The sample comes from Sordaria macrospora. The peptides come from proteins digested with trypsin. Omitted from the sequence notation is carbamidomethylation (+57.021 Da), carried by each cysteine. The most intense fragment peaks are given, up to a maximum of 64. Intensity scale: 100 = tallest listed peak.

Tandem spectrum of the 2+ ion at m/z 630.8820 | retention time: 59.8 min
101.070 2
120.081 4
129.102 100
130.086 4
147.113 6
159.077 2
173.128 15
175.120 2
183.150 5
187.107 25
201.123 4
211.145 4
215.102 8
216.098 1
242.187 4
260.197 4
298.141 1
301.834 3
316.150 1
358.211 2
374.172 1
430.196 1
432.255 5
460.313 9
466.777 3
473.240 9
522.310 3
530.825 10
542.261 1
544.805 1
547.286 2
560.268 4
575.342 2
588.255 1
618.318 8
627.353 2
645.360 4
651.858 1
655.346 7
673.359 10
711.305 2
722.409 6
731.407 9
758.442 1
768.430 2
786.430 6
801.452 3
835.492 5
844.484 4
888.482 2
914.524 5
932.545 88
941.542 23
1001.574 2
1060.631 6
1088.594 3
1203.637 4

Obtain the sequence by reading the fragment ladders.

In neutral form, the 2+ precursor at m/z 630.8820 has a mass of 1259.749 Da.

y-ion series, C-terminus onward, starting at 19.018 (water plus a proton):
y1 147.113: +128.095 = K
y2 260.197: +113.084 = L/I
y4 460.313: +200.116 = a gap (could be L/I + S, or T + V, in either order)
y5 575.342: +115.029 = D
y6 722.409: +147.067 = F
y7 835.492: +113.083 = L/I
y8 932.545: +97.053 = P
y9 1060.631: +128.086 = K
Last y ion to MH+: 200.13 = a gap (could be L/I + S, or T + V, in either order)

b ions read from the N-terminal end; the starting point is a proton (1.007):
b2 201.123: +200.116 = a gap (could be L/I + S, or T + V, in either order)
b 801.452: +600.329 = a stretch of undetermined residues
b 888.482: +87.030 = S
b 1001.574: +113.092 = L/I
From the final b ion to the full peptide (MH+, water subtracted): 241.17 = a gap (could be K + L/I, in either order)

From these steps alone: <gap 200.116>KPLFDSLLK. Leu and Ile weigh the same, so both are written L.

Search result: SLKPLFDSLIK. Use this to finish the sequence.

SL accounts for the 200.116 gap (calc. 200.116).
Calculated mass 1259.749 Da; observed 1259.749 Da.

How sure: secure, 99%
Peak identities:
  120.081 F immonium
  129.102 y1-H2O
  130.086 y1-NH3
  147.113 y1
  173.128 a2
  201.123 b2
  242.187 y2-H2O
  260.197 y2
  298.141 int DSL-H2O
  316.150 int DSL
  358.211 int PLF
  460.313 y4
  466.777 y8 2+
  473.240 int PLFD
  522.310 y9-NH3 2+
  530.825 y9 2+
  560.268 int PLFDS
  575.342 y5
  673.359 int PLFDSL
  722.409 y6
  801.452 b7
  835.492 y7
  888.482 b8
  932.545 y8
  1001.574 b9
  1060.631 y9